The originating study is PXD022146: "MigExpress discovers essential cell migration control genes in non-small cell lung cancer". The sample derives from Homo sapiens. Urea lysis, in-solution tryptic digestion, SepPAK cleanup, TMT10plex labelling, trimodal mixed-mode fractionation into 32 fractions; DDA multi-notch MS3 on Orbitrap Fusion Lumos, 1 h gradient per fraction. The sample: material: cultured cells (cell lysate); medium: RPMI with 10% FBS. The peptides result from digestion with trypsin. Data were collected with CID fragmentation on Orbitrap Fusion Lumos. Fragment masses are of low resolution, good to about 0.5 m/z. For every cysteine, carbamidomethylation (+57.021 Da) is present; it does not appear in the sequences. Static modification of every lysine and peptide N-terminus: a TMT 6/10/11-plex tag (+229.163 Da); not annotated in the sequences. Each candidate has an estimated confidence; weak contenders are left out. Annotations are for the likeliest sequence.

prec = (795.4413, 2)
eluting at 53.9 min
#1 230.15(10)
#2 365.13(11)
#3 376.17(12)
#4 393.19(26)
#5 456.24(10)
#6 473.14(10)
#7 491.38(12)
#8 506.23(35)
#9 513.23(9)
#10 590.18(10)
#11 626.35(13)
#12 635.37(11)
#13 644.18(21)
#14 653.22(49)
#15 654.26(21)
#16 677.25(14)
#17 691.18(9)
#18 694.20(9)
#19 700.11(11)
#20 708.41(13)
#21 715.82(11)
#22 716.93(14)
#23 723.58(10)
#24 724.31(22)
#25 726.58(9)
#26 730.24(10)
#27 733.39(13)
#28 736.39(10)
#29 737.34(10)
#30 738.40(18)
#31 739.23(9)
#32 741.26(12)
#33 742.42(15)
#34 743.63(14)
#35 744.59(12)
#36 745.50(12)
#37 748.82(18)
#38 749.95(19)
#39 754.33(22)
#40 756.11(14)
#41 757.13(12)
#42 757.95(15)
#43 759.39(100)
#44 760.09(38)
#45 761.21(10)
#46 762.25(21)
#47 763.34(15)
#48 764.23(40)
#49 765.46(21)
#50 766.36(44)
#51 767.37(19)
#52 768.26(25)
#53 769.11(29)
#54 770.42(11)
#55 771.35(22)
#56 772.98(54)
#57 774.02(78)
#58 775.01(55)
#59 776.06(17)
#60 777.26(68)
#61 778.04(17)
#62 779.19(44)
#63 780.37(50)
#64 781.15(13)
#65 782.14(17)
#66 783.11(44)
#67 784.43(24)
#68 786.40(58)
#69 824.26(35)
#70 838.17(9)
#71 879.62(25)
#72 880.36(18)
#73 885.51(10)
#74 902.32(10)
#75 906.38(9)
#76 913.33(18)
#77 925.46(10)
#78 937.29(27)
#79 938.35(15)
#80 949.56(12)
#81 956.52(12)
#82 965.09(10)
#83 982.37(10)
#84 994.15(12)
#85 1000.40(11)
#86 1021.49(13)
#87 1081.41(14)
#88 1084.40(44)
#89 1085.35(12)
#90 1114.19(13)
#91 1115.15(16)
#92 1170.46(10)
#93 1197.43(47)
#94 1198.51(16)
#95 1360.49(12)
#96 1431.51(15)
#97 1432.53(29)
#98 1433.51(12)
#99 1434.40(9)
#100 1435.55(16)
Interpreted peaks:
a1	365.13
b1	393.19
y4-H2O	473.14
b2	506.23
y5	590.18
b3	653.22
b3 iso1	654.26
y6	677.25
a4	738.40
b4	766.36
b4 iso1	767.37
precursor-H2O++	786.40
y7	824.26
b5	913.33
y8	937.29
y8 iso1	938.35
b6-H2O	982.37
b6	1000.40
b7-H2O	1081.41
y9	1084.40
y9 iso1	1085.35
b8	1170.46
y10	1197.43
y10 iso1	1198.51
Candidate sequences:
1. YLFIFSVANMR - near certain, 99%
Molecular formula: C73[13C]4H117N16[15N]O17S
Precursor mass error: +2.6 ppm
Bonds covered: 7 of 10
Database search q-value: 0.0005
Protein match: mRNA turnover protein 4 homolog (MRTO4, Q9UKD2)
Organism: Homo sapiens
Observed mass: 1588.868 Da
Stretches of unproven order: V7-A8, N9-R11